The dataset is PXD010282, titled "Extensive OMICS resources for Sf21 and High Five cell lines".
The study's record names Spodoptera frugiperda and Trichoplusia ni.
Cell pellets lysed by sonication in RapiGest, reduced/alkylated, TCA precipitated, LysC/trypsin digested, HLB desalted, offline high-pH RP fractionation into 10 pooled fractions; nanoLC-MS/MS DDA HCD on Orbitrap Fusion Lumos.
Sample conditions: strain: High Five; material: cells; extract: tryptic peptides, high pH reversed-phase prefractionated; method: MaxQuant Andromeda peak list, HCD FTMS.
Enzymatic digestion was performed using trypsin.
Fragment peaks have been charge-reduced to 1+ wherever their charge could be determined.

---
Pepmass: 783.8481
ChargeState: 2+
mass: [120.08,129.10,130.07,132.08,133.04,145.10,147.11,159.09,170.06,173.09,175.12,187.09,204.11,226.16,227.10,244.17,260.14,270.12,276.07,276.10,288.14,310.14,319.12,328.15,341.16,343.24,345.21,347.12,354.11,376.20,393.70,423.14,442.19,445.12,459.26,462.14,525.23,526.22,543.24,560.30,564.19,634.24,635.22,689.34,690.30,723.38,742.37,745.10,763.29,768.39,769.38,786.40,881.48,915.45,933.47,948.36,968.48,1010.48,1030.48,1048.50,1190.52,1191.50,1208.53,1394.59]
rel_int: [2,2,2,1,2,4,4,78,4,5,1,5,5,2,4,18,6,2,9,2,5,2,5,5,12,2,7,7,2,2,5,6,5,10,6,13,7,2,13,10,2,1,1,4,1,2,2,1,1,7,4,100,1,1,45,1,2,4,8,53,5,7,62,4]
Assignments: y1 147.11 | y2 244.17 | y3 345.21 | y4 459.26 | y5 560.30 | y6 689.34 | y7 786.40 | y7++ 393.70 | y8 933.47 | y9 1048.50 | y10 1208.53 | y11 1394.59 | b2 173.09 | y1-H2O 129.10 | y2-H2O 226.16 | y7-H2O 768.39 | y7-NH3 769.38 | y8-H2O 915.45 | y9-H2O 1030.48 | y10-H2O 1190.52 | y10-NH3 1191.50 | b3-H2O 341.16 | b6-H2O 763.29 | a2 145.10 | internal PE 227.10 | internal TW-CO 260.14 | internal TW-H2O 270.12 | internal C(+57.02)D 276.07 | internal TW 288.14 | internal PET-H2O 310.14 | internal WC(+57.02)-CO 319.12 | internal PET 328.15 | internal WC(+57.02) 347.12 | internal C(+57.02)DF 423.14 | internal PETN 442.19 | internal WC(+57.02)D 462.14 | internal PETNT 543.24 | immonium F 120.08 | immonium C(cam) 133.04 | immonium W 159.09
Rank 1: ATWC(+57.02)DFPETNTPK, 99%
Modified residues: carbamidomethylation on C4
Elemental formula: C69H99N17O23S
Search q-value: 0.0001
Taxon: Trichoplusia ni
Observed mass: 1565.682 Da